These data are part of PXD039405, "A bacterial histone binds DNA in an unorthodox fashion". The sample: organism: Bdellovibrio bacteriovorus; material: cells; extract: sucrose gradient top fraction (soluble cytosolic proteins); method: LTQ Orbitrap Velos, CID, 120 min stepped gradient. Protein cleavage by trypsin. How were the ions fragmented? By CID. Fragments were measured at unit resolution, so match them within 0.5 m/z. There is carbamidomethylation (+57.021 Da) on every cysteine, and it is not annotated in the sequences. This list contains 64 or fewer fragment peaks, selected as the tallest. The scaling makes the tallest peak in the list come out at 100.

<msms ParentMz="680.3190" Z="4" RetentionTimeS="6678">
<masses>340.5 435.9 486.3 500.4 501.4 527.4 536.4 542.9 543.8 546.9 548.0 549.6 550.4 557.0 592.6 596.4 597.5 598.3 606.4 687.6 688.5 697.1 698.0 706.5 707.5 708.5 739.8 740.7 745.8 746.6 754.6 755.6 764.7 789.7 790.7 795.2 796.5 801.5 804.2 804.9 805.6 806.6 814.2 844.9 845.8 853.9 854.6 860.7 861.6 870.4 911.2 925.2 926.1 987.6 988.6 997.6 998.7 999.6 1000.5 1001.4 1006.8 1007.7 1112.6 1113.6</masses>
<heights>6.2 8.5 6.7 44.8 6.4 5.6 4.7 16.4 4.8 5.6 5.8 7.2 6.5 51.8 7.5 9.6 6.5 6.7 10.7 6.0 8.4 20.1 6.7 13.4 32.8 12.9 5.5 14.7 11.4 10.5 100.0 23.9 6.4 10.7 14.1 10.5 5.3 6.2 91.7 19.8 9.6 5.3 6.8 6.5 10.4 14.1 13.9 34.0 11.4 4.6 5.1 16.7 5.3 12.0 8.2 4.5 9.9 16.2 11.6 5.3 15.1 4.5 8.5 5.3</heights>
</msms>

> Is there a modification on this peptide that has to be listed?
No reportable modification.

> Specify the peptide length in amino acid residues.
Number of residues: 23.

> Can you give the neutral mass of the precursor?
Neutral mass = 4 × (m/z − 1.00728) = 2717.247 Da.

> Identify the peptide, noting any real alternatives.
1. GYHHLVYEIVDNSVDEHLAGYCK - firm

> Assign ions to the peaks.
{"527.4": "y4", "598.3": "y5", "546.9": "y9^2+", "596.4": "y10^2+", "697.1": "y12^2+", "754.6": "y13^2+", "804.2": "y14^2+", "860.7": "y15^2+", "925.2": "y16^2+", "1006.8": "y17^2+", "707.5": "b6", "870.4": "b7", "435.9": "b7^2+", "999.6": "b8", "500.4": "b8^2+", "557.0": "b9^2+", "606.4": "b10^2+", "1112.6": "b9 or y19^2+", "708.5": "b6 isotope", "1000.5": "b8 isotope"}

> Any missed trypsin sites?
No, none.